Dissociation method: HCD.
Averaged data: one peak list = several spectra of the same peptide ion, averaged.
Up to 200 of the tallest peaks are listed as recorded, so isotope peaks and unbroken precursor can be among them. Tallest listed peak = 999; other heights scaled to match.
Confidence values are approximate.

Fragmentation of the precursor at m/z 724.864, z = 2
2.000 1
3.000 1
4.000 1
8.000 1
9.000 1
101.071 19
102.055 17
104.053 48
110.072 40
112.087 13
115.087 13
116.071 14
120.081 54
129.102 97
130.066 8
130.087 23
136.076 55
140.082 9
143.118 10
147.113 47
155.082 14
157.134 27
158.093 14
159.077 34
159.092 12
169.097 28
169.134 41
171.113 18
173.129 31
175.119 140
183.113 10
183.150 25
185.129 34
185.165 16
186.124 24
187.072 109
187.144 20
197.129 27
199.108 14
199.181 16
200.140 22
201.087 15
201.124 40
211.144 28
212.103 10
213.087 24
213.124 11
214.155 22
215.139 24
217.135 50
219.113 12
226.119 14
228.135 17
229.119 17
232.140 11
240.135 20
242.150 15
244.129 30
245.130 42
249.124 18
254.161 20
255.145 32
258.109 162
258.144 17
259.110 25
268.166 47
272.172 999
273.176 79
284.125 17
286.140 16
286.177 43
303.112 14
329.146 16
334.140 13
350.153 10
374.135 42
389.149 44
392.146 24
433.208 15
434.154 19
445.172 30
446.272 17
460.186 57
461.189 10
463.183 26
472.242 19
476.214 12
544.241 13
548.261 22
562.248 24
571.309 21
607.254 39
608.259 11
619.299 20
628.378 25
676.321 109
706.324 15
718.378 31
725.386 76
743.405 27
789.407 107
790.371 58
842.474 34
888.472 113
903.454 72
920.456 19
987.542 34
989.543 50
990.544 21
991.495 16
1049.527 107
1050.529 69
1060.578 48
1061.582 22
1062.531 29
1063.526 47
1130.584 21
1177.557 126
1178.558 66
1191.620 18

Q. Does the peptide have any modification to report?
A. The answer is no.

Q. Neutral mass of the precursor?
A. The expression (m/z − 1.00728) × 2 evaluates to 1447.713 Da.

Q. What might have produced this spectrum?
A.
1. DAAMAFVDKIDPR, very strong

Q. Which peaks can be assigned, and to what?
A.
175.119: y1
272.172: y2
628.378: y5
743.405: y6
842.474: y7
989.543: y8
1060.578: y9
1191.620: y10
187.072: b2
258.109: b3
389.149: b4
460.186: b5
607.254: b6
706.324: b7
1062.531: b10
1177.557: b11
158.093: y1-NH3
254.161: y2-H2O
255.145: y2-NH3
159.077: a2
201.124: int ID-CO
213.087: int DP
219.113: int AF
229.119: int ID
244.129: int DK
350.153: int MAF
433.208: int AFVD
472.242: int DKID
104.053: Imm-M
112.087: Imm-R-NH3
120.081: Imm-F
259.110: b3 isotope
273.176: y2 isotope
461.189: b5 isotope
608.259: b6 isotope
990.544: y8 isotope
1061.582: y9 isotope
1178.558: b11 isotope